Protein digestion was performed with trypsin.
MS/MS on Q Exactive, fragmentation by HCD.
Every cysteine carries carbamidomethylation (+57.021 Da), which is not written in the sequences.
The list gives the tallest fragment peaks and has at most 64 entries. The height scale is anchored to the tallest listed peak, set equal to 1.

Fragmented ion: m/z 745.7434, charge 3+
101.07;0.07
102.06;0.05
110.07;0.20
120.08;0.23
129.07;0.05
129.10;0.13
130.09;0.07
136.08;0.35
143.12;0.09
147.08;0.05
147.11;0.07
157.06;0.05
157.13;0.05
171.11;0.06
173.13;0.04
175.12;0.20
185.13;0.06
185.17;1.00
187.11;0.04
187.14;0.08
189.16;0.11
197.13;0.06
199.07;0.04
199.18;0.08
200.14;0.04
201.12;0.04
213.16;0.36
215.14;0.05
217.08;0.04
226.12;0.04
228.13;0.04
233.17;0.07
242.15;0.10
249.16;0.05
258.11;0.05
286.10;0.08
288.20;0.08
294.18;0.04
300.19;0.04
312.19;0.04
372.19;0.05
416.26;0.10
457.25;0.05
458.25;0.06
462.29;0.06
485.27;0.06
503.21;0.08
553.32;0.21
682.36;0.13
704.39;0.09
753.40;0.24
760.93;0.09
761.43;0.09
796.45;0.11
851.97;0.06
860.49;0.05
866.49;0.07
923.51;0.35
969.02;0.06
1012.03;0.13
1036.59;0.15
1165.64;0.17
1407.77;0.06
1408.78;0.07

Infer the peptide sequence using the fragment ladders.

The precursor at m/z 745.7434 with charge 3+ has a neutral mass of 2234.208 Da.

Series: y; read from: C-terminus; start: water plus a proton (19.018):
y1 175.12: +156.10 = R
y2 288.20: +113.08 = L/I
y3 416.26: +128.06 = Q
y4 553.32: +137.06 = H
y5 682.36: +129.04 = E
y6 753.40: +71.04 = A
y7 866.49: +113.09 = L/I
y8 923.51: +57.02 = G
y9 1036.59: +113.08 = L/I
y10 1165.64: +129.05 = E
y ion 1407.77: +242.13 = a gap, perhaps E + L/I, or K + N
From the final y ion to the whole peptide (MH+): 827.45 = a gap of unknown composition

b series from the N-terminal end, starting value H+ (1.007):
b2 213.16: +212.15 = a gap, perhaps L/I + V
b3 300.19: +87.03 = S

Between the cleavages of b 300.19 and y 1407.77, by the precursor mass: 528.26 = a gap of unknown composition

The steps fix <212.15>S<528.26><242.13>ELGLAEHQLR, where a mass stands for residues that they leave open. Read L as L or I.

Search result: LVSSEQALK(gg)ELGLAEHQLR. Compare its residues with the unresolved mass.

- LV: calculated 212.152, observed 212.15
- SEQAL: calculated 528.254, observed 528.26
- K(gg): calculated 242.138, observed 242.13
Whole peptide: calculated 2234.202 Da, measured 2234.208.

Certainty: 99%
Fragment annotation: 175.12 -> y1 +R; 288.20 -> y2 +L; 416.26 -> y3 +Q; 553.32 -> y4 +H; 682.36 -> y5 +E; 753.40 -> y6 +A; 866.49 -> y7 +L; 923.51 -> y8 +G; 1036.59 -> y9 +L; 1165.64 -> y10 +E; 1407.77 -> y11 +K(gg); 704.39 -> y11(2+); 760.93 -> y12(2+) +L; 796.45 -> y13(2+) +A; 860.49 -> y14(2+) +Q; 1012.03 -> y17(2+) +SSE; 213.16 -> b2 +LV; 300.19 -> b3 +S; 851.97 -> y14-17(2+); 185.17 -> a2; 143.12 -> internal-LG-28; 157.13 -> internal-AL-28; 171.11 -> internal-LG; 185.13 -> internal-AL; 187.11 -> internal-VS; 199.07 -> internal-SE-18; 217.08 -> internal-SE; 242.15 -> internal-QL; 258.11 -> internal-EQ; 372.19 -> internal-K(gg)E; 485.27 -> internal-LK(gg)E; 101.07 -> imm. Q; 102.06 -> imm. E; 110.07 -> imm. H; 761.43 -> y12(2+) M+1; 1408.78 -> y11 M+1